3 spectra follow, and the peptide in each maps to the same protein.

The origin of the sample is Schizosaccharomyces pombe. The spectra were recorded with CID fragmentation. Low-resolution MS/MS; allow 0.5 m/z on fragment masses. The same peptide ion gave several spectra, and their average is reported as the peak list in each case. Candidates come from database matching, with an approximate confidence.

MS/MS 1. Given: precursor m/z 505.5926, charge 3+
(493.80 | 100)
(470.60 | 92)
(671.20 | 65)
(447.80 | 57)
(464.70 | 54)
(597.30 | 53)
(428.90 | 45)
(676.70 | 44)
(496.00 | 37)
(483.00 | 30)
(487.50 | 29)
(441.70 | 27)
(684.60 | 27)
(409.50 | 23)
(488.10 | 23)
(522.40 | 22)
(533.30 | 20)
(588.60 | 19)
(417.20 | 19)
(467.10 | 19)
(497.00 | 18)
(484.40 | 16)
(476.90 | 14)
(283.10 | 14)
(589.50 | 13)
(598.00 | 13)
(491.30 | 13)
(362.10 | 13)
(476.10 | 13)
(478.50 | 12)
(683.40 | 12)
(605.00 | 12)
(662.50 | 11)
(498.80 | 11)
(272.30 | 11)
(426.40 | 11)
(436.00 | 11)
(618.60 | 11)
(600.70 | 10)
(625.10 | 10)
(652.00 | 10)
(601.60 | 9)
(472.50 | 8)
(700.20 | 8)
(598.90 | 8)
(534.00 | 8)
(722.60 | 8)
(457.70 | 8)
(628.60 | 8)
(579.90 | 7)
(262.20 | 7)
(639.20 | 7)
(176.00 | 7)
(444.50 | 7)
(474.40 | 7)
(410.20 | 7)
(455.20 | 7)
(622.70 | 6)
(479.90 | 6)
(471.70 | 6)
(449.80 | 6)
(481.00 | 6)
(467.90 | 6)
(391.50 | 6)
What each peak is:
  272.30 y2
  362.10 y6(2+)
  426.40 y7(2+)
  447.80 y11(3+)
  483.00 y8(2+)
  522.40 y4
  533.30 y9(2+) or b5-H2O
  597.30 y10(2+)
  671.20 y11(2+) or b12(2+)
  722.60 y6
Peptide call: SSM(+15.99)QTIESLIHPR [secure, 99%]

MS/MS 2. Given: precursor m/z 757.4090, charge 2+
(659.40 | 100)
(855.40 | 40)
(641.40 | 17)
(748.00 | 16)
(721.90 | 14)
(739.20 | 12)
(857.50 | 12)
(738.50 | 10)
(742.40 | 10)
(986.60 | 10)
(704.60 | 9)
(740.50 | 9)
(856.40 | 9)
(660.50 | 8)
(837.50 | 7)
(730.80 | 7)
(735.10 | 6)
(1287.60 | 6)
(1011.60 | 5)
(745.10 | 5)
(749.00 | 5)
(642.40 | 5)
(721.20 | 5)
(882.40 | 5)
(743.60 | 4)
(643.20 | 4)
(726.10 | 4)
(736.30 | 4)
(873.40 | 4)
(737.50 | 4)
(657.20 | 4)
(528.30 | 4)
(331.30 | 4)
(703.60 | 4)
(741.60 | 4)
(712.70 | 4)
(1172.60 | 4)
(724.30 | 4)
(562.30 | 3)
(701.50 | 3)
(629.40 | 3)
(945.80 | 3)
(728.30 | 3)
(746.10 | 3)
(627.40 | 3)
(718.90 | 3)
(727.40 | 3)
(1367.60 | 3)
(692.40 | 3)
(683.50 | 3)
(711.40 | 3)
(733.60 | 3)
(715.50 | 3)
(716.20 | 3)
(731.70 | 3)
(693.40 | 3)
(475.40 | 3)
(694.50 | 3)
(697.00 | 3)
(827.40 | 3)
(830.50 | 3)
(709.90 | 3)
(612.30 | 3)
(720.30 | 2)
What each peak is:
  475.40 y4
  528.30 b5
  562.30 y5
  629.40 a6
  641.40 y6-H2O
  657.20 b6
  659.40 y6
  660.50 y6 M+1
  738.50 b7-H2O
  740.50 y7-H2O
  741.60 y7-H2O M+1
  827.40 a8
  837.50 b8-H2O
  855.40 b8
  856.40 b8 M+1
  857.50 y8
  986.60 y9
  1172.60 y11
  1287.60 y12
  1367.60 b13
Peptide call: ILDGEEVVPSSLQK [secure, 99%]

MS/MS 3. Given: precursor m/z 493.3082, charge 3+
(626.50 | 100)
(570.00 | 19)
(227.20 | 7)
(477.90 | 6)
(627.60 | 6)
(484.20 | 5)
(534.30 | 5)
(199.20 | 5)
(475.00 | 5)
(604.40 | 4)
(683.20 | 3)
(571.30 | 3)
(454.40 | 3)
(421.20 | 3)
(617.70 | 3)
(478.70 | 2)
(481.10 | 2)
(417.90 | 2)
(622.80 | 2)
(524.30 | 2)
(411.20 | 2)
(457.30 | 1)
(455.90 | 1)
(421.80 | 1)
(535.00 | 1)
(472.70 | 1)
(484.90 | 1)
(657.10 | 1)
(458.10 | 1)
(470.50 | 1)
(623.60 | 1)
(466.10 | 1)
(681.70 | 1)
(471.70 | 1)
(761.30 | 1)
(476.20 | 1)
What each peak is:
  199.20 a2
  421.20 y7(2+)
  454.40 b8(2+)
  477.90 y8(2+)
  534.30 y9(2+)
  570.00 y10(2+)
  571.30 y5
  626.50 y11(2+)
  683.20 y12(2+)
Peptide call: LLIALLNRPETPK [secure, 99%]

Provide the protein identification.
Pre-rRNA-processing protein rix1 (rix1, P87243).

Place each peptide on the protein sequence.
LLIALLNRPETPK (104-116), ILDGEEVVPSSLQK (196-209), SSMQTIESLIHPR (566-578).

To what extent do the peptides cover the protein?
40 of 828 residues (5%).